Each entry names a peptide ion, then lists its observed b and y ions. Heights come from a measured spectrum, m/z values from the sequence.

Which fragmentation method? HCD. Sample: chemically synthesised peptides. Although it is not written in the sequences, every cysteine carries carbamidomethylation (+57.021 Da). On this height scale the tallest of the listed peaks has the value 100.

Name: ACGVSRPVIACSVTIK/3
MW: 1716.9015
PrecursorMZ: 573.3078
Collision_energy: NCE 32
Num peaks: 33
147.113 27 y_1
232.075 28 b_2
260.197 13 y_2
289.096 7 b_3
316.153 3 b_6++
354.191 1 y_6++
361.245 11 y_3
388.165 1 b_4
389.710 2 y_7++
414.213 2 b_8++
446.252 1 y_8++
460.313 3 y_4
470.755 3 b_9++
475.197 1 b_5
506.274 2 b_10++
547.345 6 y_5
622.363 2 y_11++
631.298 3 b_6
665.879 27 y_12++
707.376 8 y_6
715.413 11 y_13++
728.351 1 b_7
743.924 100 y_14++
778.413 7 y_7
786.405 1 b_15++
823.939 7 y_15++
827.419 4 b_8
891.497 3 y_8
940.503 4 b_9
1011.540 1 b_10
1087.618 5 y_10
1171.571 1 b_11
1458.719 1 b_14

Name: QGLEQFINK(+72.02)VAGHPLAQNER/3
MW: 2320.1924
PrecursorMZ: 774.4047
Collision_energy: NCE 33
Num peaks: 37
175.119 8 y_1
186.087 14 b_2
299.171 15 b_3
304.162 1 y_2
414.222 6 y_7++
418.204 4 y_3
428.214 6 b_4
482.752 4 y_8++
511.262 2 y_9++
546.263 5 y_4
546.781 8 y_10++
556.273 1 b_5
565.796 1 b_9++
596.315 7 y_11++
617.300 13 y_5
679.359 4 b_12++
696.373 8 y_12++
730.384 5 y_6
753.395 22 y_13++
809.937 18 y_14++
816.425 2 b_7
827.437 100 y_7
883.471 17 y_15++
888.476 1 b_16++
930.468 5 b_8
947.500 8 y_16++
964.496 12 y_8
1012.021 6 y_17++
1021.517 27 y_9
1068.563 2 y_18++
1092.554 43 y_10
1097.074 2 y_19++
1191.623 18 y_11
1391.739 5 y_12
1505.782 6 y_13
1618.866 2 y_14
1765.934 1 y_15

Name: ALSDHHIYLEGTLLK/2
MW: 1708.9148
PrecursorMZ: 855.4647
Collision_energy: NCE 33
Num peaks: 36
147.113 87 y_1
185.128 23 b_2
260.197 75 y_2
272.160 15 b_3
373.281 28 y_3
387.187 6 b_4
469.230 27 b_8++
474.329 12 y_4
524.246 62 b_5
525.772 26 b_9++
531.350 38 y_5
590.293 28 b_10++
593.845 14 y_10++
618.804 36 b_11++
660.393 27 y_6
661.305 100 b_6
662.375 37 y_11++
669.328 27 b_12++
719.888 7 y_12++
725.870 9 b_13++
763.404 15 y_13++
773.477 27 y_7
774.389 98 b_7
819.946 8 y_14++
936.540 69 y_8
937.453 53 b_8
1049.624 58 y_9
1050.537 37 b_9
1179.579 37 b_10
1186.683 67 y_10
1236.601 17 b_11
1323.742 8 y_11
1337.648 26 b_12
1450.733 17 b_13
1525.801 6 y_13
1563.817 7 b_14

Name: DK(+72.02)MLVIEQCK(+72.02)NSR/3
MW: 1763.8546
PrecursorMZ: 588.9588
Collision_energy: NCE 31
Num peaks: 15
175.119 100 y_1
224.099 3 b_3++
262.151 10 y_2
288.659 1 y_4++
316.150 63 b_2
330.175 72 b_5++
368.674 4 y_5++
447.191 45 b_3
515.268 13 b_8++
560.275 87 b_4
576.310 24 y_4
659.343 55 b_5
772.427 9 b_6
1106.526 2 y_8
1205.594 2 y_9

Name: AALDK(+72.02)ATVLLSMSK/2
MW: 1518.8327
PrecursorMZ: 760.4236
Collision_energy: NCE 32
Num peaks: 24
143.081 64 b_2
147.113 33 y_1
234.145 47 y_2
256.166 25 b_3
365.185 13 y_3
371.193 61 b_4
372.200 22 b_7++
452.217 86 y_4
475.273 1 y_9++
565.301 47 y_5
571.309 14 b_5
575.331 11 y_10++
578.335 13 b_11++
642.346 10 b_6
678.385 89 y_6
687.371 1 b_13++
724.905 8 y_13++
777.454 30 y_7
842.462 5 b_8
878.502 76 y_8
949.539 100 y_9
1149.655 7 y_10
1264.682 75 y_11
1377.766 9 y_12

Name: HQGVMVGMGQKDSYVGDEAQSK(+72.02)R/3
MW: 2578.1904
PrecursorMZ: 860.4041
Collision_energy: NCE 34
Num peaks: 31
175.119 24 y_1
266.125 45 b_2
323.146 5 b_3
422.215 19 b_4
462.267 8 y_3
531.265 5 y_9++
553.255 15 b_5
590.326 5 y_4
634.797 9 b_12++
652.324 15 b_6
661.363 23 y_5
678.313 6 b_13++
709.345 15 b_7
777.873 8 y_13++
790.405 29 y_6
809.379 4 b_15++
840.385 9 b_8
870.413 5 y_15++
897.407 7 b_9
905.432 12 y_7
962.454 100 y_8
964.444 14 y_17++
1013.979 5 y_18++
1025.466 19 b_10
1061.522 51 y_9
1079.499 10 y_19++
1157.544 16 y_21++
1224.585 18 y_10
1311.618 36 y_11
1426.645 39 y_12
1554.739 11 y_13

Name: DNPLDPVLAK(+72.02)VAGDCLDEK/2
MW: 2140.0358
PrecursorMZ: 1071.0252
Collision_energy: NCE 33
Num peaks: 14
147.113 15 y_1
230.077 100 b_2
276.155 20 y_2
327.130 56 b_3
391.182 22 y_3
440.214 33 b_4
504.266 13 y_4
555.241 43 b_5
652.294 2 b_6
751.362 18 b_7
836.345 18 y_7
864.446 14 b_8
935.483 8 b_9
1135.599 6 b_10

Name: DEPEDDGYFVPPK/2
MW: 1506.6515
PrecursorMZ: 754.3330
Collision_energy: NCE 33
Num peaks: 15
147.113 5 y_1
244.166 23 y_2
245.077 6 b_2
341.218 100 y_3
342.130 12 b_3
440.287 4 y_4
519.251 1 y_9++
587.355 2 y_5
632.298 12 y_11++
750.419 1 y_6
807.440 3 y_7
922.467 3 y_8
1037.494 11 y_9
1166.536 7 y_10
1263.589 5 y_11

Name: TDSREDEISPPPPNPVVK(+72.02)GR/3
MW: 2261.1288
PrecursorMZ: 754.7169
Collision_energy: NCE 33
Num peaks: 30
175.119 61 y_1
217.082 3 b_2
232.140 4 y_2
364.227 5 y_6++
417.167 4 b_7++
432.257 3 y_3
460.215 3 b_4
469.775 11 y_8++
517.225 5 b_9++
518.301 100 y_9++
531.325 8 y_4
565.752 28 b_10++
566.827 63 y_10++
589.258 5 b_5
614.278 8 b_11++
615.354 86 y_11++
630.393 4 y_5
704.285 20 b_6
727.446 44 y_6
768.352 8 b_14++
833.327 46 b_7
841.489 10 y_7
938.542 77 y_8
946.411 22 b_8
1033.443 86 b_9
1035.595 91 y_9
1130.496 4 b_10
1132.647 56 y_10
1227.549 6 b_11
1229.700 10 y_11

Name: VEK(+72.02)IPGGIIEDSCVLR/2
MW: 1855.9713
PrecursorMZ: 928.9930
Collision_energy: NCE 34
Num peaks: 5
175.119 20 y_1
229.118 8 b_2
429.234 100 b_3
542.318 3 b_4
1218.615 5 y_11

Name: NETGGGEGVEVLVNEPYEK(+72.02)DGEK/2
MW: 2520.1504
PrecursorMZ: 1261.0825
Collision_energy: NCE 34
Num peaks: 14
244.093 28 b_2
333.177 24 y_3
345.140 8 b_3
448.204 15 y_4
648.320 25 y_5
777.362 20 y_6
1029.448 10 b_11
1037.479 100 y_8
1037.484 100 b_19++
1166.521 17 y_9
1280.564 41 y_10
1379.633 30 y_11
1492.717 28 y_12
1720.828 16 y_14

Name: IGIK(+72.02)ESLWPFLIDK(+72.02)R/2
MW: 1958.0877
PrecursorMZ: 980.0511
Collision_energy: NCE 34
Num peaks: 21
171.113 3 b_2
175.119 8 y_1
284.197 2 b_3
375.235 56 y_2
484.313 5 b_4
490.262 8 y_3
500.279 6 b_8++
603.346 6 y_4
613.356 2 b_5
700.388 4 b_6
716.430 5 y_5
813.472 1 b_7
863.499 5 y_6
960.551 100 y_7
999.551 1 b_8
1146.631 45 y_8
1259.715 13 y_9
1346.747 31 y_10
1475.789 24 y_11
1675.905 6 y_12
1846.011 1 y_14

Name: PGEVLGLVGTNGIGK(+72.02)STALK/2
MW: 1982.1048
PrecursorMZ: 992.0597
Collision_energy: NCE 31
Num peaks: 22
147.113 15 y_1
155.081 30 b_2
260.197 13 y_2
284.124 93 b_3
331.234 9 y_3
383.193 100 b_4
432.282 9 y_4
496.277 38 b_5
519.314 24 y_5
553.298 31 b_6
581.327 3 y_11++
666.382 42 b_7
719.430 8 y_6
765.451 34 b_8
776.451 19 y_7
822.472 1 b_9
923.520 3 b_10
946.557 43 y_9
1207.668 1 b_13
1264.690 2 b_14
1317.737 1 y_13
1551.838 1 b_16